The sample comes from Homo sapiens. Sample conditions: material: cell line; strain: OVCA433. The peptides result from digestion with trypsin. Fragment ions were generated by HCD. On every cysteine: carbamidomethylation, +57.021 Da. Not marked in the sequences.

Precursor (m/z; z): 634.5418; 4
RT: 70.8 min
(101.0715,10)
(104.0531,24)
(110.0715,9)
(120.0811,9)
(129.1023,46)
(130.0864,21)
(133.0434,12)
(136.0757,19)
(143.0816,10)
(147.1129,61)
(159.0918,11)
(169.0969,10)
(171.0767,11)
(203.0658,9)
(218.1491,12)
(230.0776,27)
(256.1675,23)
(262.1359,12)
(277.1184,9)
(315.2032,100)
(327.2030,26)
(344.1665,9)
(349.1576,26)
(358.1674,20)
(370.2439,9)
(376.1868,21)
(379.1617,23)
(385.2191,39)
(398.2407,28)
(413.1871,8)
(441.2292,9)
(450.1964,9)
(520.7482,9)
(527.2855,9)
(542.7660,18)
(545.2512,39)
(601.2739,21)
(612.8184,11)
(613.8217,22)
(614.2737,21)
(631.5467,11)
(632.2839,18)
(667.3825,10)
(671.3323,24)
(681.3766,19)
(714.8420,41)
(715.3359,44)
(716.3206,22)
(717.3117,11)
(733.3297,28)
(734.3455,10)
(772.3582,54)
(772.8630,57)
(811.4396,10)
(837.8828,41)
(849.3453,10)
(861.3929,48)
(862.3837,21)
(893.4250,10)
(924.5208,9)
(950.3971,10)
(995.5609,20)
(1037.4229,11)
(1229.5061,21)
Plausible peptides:
- RVECSTQMDSDCAAIQRPDPAK	99%
Modifications: only the fixed ones
Formula: C100H167N33O38S3
Monoisotopic mass: 2534.1312 Da
Matched intensity: 61%
Bond coverage: 16 of 21
Protein match: A disintegrin and metalloproteinase with thrombospondin motifs 12 (ADAMTS12, P58397)
Position in protein: 1337-1358
Organism: Homo sapiens
Stretches of unproven order: R1-E3, C12-A13, Q16-R17, P18-D19
Explained peaks: 315.2032: y3, 147.1129: y1, 772.8630: y14(2+) isotope, 772.3582: y14(2+), 861.3929: b7, 129.1023: y1-H2O, 837.8828: y15(2+), 714.8420: y13(2+), 385.2191: b3, 545.2512: b4, 733.3297: b6, 671.3323: y12(2+), 104.0531: M immonium, 256.1675: int AAI, 613.8217: y11(2+), 130.0864: y1-NH3, 614.2737: b5-H2O, 358.1674: b6-H2O(2+), 995.5609: y9, 632.2839: b5, 133.0434: C(cam) immonium, 218.1491: y2, 101.0715: Q immonium, 143.0816: int AA, 811.4396: y7, 169.0969: int PA, 527.2855: y5, 203.0658: int DS, 924.5208: y8, 120.0811: b2-NH3(2+)